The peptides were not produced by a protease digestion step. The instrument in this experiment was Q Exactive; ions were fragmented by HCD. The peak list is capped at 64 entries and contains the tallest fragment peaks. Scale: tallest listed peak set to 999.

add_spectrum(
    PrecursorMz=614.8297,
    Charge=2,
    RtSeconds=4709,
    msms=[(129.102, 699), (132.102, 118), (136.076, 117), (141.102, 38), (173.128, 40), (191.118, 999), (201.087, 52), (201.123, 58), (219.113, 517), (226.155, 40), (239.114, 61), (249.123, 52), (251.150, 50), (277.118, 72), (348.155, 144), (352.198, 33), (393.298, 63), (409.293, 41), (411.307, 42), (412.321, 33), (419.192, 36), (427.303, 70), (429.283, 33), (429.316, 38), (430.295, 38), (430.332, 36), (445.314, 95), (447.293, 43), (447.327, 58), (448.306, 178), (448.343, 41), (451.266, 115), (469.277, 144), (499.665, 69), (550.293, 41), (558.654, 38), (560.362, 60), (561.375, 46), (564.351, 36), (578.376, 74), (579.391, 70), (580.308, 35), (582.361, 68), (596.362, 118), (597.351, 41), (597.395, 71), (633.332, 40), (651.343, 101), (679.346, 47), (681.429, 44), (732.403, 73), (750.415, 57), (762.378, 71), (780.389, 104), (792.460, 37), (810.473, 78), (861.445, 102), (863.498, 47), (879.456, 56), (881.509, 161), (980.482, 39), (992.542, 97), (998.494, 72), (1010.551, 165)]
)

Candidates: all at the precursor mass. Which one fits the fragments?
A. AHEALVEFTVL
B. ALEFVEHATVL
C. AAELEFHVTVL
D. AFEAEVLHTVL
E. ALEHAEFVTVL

AFEAEVLHTVL, option D. b and y ions matched: 2 for A, 2 for B, 2 for C, 11 for D and 2 for E.

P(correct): 0.99
Peak identities: 132.102 [y1], 173.128 [int TV-CO], 191.118 [a2], 201.087 [int EA], 201.123 [int TV], 219.113 [b2], 239.114 [int HT], 249.123 [int FE-CO], 251.150 [int LH], 277.118 [int FE], 348.155 [b3], 352.198 [int LHT], 419.192 [b4], 451.266 [y4-H2O], 469.277 [y4], 564.351 [y5-H2O], 582.361 [y5], 681.429 [y6], 792.460 [y7-H2O], 810.473 [y7], 863.498 [y8-H2O], 881.509 [y8], 980.482 [b9-H2O], 992.542 [y9-H2O], 998.494 [b9], 1010.551 [y9]